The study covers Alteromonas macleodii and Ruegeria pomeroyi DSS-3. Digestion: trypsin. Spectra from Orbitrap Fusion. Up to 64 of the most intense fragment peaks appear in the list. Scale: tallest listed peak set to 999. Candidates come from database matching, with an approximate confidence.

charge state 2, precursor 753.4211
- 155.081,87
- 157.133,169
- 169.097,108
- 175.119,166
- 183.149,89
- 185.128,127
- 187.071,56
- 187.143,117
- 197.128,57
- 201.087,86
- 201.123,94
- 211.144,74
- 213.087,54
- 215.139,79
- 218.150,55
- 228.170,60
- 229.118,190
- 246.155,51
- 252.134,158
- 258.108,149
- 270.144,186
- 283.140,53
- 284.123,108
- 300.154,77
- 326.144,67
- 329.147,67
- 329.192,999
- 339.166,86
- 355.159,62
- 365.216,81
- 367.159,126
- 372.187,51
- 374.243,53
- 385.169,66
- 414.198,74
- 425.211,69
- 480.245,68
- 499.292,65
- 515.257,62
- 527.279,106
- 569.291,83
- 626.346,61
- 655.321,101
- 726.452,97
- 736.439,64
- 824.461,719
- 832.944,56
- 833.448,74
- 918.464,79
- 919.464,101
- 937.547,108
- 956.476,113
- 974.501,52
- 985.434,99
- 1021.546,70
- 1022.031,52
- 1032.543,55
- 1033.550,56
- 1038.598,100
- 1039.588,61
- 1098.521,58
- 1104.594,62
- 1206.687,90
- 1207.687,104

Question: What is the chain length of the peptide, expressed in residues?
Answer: The peptide is 15 residues long.

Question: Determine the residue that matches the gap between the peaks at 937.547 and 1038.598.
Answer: The step is 101.051; threonine (T) has residue mass 101.048 and matches it.

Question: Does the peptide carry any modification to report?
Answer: No, there is none to report.

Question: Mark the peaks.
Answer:
- a(2)+, 157.133
- y(1)+, 175.119
- b(2)+, 185.128
- internal-PAT-H2O, 252.134
- internal-PAT, 270.144
- internal-DPA, 284.123
- b(3)+, 300.154
- y(3)+, 329.192
- internal-DPAT, 385.169
- y(5)+, 515.257
- b(6)+, 569.291
- y(8)+, 824.461
- y(9)+, 937.547
- y(10)+, 1038.598
- y(12)+, 1206.687
- y(12)+ M+1, 1207.687

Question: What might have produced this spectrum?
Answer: AIDPATLPLVADPGR (0.99)
Probable co-eluting peptide: TSHVPLEPGMILSNEPGYYR (3+, m/z 754.04): b(3)+ 326.144, b(4)+ 425.211, y(5)+ 655.321, b(9)+ 918.464, y(8)+ 985.434, y(9)+ 1098.521